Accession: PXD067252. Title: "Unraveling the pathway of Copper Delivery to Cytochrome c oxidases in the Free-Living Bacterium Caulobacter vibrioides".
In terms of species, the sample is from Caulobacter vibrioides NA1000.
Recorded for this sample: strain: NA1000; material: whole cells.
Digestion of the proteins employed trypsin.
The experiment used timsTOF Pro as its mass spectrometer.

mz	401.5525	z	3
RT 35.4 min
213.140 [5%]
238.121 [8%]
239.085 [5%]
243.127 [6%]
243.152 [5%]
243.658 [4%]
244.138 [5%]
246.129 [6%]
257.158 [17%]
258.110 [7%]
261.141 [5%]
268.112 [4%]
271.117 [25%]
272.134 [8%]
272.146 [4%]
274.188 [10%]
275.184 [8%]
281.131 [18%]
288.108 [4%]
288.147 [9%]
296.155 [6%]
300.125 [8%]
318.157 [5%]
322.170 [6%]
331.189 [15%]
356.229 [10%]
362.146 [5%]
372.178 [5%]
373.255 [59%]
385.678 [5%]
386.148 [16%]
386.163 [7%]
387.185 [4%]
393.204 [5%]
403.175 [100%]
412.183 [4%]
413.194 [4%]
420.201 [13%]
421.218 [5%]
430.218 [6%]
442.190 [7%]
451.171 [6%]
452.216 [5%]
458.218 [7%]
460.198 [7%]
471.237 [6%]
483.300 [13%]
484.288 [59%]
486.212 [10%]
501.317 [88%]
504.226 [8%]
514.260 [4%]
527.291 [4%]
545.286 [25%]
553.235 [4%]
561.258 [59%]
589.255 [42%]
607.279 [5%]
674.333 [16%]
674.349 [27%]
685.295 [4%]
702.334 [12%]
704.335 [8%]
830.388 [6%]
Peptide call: MRDWLQVVR (99%)
Elemental formula: C53H87N17O13S
Precursor error: -2.8 ppm
Bond coverage: 6 of 8
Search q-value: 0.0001
From protein: N-formylglutamate deformylase (CCNA_01009, A0A0H3C694)
Taxon: Caulobacter vibrioides
Observed mass: 1201.636 Da
Explained peaks: y2 at 274.188, y3 at 373.255, y4 at 501.317, b2 at 288.147, b3 at 403.175, b4 at 589.255, b5 at 702.334, b6 at 830.388, y2-NH3 at 257.158, y3-NH3 at 356.229, y4-H2O at 483.300, y4-NH3 at 484.288, y8-H2O++ at 527.291, b2-NH3 at 271.117, b3-NH3 at 386.148, a4 at 561.258, int(RD-CO) at 244.138, int(RD) at 272.134